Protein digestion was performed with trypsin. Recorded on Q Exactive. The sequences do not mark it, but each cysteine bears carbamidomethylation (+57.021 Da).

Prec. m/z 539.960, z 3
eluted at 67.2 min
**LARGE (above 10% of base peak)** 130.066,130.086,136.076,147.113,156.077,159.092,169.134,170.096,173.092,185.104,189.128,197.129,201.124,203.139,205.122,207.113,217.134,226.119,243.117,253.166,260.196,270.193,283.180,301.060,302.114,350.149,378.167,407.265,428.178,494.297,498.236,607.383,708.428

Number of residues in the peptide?
A total of 15 residues.

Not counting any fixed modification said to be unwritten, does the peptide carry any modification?
No, none.

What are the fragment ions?
y(1)-NH3: 130.086
y(1): 147.113
imm. W: 159.092
b(3): 226.119
y(2): 260.196
y(3): 407.265
y(4): 494.297
int. PVWD: 498.236
y(5): 607.383
y(6): 708.428

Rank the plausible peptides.
#1 GAPVWDLGNTLSFLK, probability 0.99

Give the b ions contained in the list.
b3.